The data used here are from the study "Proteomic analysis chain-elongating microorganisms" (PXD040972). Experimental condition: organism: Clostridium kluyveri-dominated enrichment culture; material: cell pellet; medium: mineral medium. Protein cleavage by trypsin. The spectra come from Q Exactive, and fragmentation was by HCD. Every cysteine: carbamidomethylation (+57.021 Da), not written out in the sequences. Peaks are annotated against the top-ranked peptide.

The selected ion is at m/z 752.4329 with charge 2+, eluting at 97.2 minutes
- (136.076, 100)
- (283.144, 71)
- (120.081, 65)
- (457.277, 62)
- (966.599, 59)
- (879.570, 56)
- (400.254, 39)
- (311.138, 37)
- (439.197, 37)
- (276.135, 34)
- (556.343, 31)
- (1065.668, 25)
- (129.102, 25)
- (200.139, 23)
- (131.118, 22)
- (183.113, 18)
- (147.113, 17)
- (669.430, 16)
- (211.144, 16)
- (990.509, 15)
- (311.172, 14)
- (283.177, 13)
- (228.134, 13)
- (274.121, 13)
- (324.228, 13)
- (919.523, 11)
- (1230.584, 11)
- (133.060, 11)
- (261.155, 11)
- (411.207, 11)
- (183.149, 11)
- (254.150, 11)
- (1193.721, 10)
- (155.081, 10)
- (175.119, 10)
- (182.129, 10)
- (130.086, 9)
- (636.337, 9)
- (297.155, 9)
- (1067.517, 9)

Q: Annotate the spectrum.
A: 136.076 [immonium Y], 283.144 [a2], 120.081 [immonium F], 457.277 [y5], 966.599 [y10], 879.570 [y9], 400.254 [y4], 311.138 [b2], 439.197 [b3], 276.135 [int FQ], 556.343 [y6], 1065.668 [y11], 129.102 [y1-H2O], 200.139 [int QV-CO], 147.113 [y1], 669.430 [y7], 211.144 [int PI], 311.172 [int VGPG], 228.134 [int QV], 324.228 [int PII], 411.207 [a3], 183.149 [int PI-CO], 254.150 [int VGP], 1193.721 [y12], 155.081 [int GP], 130.086 [y1-NH3]

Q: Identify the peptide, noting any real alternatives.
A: YFQVSPIIVGPGVK
Reliability: confident, 99%

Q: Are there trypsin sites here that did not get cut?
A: No.